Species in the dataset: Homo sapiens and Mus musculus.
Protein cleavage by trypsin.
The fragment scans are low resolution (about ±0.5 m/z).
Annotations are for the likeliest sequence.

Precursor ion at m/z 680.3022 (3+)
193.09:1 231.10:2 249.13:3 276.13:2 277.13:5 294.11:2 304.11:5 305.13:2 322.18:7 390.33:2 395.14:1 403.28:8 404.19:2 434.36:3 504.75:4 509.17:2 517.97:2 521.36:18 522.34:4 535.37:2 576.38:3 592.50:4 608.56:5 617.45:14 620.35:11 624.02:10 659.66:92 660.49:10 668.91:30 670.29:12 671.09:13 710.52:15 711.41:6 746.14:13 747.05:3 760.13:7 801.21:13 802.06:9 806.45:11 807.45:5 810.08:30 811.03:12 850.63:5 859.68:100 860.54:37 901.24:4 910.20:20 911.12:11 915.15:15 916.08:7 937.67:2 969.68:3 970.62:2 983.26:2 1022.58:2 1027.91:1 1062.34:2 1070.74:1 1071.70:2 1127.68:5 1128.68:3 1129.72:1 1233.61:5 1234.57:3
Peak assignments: y3+ +C[+57.0215]VR (434.36), y4+ +S (521.36), y5+ +V (620.35), y6+ +W (806.45), y8+ +SE (1022.58), y10++ +SH (624.02), y12++ +DE (746.14), y13++ +Q (810.08), y14++ +V (859.68), y15++ +T (910.20), b2+ +[+57.0215]-YT (322.18), b10+ (1233.61), b10++ (617.45), b11++ +W (710.52), b12++ +V (760.13), b2-H2O+ (304.11), b3-H2O+ (403.28), a2+ (294.11), y13-H2O++ or y13-NH3++ (801.21), b3-H2O+ 13C (404.19), y4+ 13C (522.34), y6+ 13C (807.45), b10+ 13C (1234.57)
Proposed sequence: [+57.0215]-YTVQDESHSEWVSC[+57.0215]VR (medium)